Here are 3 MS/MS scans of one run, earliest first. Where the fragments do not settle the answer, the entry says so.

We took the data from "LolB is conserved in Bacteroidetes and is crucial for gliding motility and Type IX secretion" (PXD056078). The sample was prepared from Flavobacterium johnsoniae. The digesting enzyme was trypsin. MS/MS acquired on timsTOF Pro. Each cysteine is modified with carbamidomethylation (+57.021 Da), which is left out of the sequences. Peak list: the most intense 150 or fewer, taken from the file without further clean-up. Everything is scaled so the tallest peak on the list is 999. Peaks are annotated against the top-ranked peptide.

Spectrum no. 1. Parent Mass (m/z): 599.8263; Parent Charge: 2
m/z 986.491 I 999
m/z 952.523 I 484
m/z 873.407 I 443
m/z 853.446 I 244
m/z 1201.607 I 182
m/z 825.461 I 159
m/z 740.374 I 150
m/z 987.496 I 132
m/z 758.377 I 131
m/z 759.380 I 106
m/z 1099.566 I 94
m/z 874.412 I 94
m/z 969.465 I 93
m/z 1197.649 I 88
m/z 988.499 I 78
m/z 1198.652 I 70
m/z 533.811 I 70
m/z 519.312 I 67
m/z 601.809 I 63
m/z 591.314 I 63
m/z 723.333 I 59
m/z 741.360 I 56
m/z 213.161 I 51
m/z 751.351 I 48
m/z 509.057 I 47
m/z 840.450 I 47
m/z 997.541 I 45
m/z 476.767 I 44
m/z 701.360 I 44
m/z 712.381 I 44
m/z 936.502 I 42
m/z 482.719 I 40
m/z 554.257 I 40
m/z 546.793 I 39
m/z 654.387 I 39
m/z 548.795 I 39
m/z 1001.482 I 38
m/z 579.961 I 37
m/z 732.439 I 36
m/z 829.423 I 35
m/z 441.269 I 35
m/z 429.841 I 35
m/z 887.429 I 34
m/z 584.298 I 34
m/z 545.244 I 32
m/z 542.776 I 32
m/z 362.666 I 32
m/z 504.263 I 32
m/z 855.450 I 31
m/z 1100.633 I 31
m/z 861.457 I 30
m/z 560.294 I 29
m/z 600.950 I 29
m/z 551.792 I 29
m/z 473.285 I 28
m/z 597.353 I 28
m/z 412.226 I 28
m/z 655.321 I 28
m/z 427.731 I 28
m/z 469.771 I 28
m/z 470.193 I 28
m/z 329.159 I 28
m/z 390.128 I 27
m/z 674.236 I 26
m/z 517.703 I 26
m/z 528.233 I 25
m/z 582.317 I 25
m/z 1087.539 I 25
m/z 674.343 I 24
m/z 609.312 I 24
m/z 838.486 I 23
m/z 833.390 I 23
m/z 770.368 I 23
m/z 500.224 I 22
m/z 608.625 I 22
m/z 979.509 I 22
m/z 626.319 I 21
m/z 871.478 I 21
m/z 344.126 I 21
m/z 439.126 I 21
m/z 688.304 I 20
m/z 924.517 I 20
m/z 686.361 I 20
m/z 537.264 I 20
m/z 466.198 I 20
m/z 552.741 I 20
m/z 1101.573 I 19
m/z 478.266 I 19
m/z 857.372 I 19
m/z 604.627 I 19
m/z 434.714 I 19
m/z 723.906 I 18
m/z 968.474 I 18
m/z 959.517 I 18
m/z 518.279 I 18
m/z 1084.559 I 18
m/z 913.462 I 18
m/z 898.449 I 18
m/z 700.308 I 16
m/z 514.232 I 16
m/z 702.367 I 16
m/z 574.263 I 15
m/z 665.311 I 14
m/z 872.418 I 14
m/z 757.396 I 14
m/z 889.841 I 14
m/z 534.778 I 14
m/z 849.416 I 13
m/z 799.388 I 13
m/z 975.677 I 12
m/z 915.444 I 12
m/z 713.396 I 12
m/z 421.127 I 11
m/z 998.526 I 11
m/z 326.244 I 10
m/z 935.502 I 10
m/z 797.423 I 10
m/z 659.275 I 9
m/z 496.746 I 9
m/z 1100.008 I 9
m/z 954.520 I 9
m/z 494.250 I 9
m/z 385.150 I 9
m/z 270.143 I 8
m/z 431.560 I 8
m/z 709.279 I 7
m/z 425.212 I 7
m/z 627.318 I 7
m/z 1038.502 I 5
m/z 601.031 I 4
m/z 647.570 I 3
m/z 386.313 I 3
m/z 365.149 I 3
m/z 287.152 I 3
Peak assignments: none
Best candidate: no confident match

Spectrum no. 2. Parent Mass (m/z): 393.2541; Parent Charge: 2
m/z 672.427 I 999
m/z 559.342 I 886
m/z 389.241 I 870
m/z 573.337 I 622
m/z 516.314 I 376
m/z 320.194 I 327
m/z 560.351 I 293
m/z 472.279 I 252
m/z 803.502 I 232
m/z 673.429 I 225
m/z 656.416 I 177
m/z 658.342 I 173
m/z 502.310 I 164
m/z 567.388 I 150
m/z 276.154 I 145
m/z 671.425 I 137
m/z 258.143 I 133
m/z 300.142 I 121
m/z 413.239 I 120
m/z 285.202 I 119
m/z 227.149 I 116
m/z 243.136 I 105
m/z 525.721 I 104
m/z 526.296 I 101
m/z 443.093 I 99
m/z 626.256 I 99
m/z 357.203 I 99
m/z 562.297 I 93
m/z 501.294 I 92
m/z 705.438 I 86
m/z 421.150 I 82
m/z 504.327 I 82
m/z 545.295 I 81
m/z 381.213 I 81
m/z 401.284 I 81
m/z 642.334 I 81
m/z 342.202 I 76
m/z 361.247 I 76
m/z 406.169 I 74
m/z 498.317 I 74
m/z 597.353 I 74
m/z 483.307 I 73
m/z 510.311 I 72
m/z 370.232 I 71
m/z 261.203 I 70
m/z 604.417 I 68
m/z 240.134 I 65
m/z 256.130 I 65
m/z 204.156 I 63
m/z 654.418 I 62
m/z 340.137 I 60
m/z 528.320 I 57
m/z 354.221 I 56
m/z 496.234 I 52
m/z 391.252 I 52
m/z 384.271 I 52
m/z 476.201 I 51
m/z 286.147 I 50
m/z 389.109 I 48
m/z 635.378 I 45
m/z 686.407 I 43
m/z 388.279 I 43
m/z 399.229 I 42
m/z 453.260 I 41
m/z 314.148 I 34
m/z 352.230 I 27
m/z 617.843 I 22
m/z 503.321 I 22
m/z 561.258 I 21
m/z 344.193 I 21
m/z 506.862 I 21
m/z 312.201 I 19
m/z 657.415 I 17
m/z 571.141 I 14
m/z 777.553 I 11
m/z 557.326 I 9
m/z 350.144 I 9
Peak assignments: none
Best candidate: none found

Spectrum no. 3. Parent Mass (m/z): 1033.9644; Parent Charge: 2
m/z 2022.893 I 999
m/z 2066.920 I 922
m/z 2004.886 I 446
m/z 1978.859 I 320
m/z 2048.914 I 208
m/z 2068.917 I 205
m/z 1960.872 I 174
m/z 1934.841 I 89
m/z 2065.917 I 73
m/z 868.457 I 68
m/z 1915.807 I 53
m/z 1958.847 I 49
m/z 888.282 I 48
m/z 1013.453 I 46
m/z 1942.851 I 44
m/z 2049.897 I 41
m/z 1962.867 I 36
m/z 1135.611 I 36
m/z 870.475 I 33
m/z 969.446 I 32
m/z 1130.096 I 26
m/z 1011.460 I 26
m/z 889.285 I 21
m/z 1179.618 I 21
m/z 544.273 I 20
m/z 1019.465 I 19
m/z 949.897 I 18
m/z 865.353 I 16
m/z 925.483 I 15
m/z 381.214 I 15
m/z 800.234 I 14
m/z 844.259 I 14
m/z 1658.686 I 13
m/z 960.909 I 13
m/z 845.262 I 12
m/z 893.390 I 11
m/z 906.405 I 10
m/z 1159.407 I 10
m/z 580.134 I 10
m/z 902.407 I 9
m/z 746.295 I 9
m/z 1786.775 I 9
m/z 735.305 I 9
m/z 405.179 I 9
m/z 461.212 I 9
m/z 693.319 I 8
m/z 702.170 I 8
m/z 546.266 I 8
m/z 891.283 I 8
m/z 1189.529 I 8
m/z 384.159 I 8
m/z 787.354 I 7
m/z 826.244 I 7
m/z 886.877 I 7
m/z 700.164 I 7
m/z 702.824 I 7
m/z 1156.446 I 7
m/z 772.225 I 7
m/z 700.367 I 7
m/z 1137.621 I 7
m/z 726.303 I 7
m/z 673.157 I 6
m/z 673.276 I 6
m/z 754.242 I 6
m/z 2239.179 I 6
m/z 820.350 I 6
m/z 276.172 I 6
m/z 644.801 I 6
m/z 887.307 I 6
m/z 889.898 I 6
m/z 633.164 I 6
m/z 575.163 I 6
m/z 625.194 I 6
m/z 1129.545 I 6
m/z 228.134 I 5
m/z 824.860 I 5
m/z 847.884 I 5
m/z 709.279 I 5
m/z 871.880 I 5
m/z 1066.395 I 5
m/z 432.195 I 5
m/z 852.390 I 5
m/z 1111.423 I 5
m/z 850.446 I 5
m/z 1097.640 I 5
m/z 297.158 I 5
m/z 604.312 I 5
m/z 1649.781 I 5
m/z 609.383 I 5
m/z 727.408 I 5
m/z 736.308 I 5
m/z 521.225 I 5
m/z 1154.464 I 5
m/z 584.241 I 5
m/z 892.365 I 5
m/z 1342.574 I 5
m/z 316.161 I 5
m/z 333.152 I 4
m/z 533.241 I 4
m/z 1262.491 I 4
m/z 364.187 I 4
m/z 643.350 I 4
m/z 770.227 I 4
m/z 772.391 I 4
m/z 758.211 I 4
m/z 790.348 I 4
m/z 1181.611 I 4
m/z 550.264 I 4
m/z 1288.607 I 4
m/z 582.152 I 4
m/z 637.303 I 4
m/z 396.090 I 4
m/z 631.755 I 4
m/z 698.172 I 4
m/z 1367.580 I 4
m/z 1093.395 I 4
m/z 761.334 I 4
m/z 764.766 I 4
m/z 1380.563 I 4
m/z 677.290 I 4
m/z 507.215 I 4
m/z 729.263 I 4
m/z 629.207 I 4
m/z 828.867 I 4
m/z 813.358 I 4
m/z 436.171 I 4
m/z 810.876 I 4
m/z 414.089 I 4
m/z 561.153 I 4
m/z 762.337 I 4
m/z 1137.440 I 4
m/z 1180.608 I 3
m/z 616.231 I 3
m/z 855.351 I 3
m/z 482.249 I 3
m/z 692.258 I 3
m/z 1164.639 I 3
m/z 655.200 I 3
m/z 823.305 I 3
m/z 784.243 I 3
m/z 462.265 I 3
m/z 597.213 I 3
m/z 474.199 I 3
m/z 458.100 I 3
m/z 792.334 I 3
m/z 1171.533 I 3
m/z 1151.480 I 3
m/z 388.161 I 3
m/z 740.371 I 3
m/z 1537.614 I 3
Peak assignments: none
Best candidate: unidentified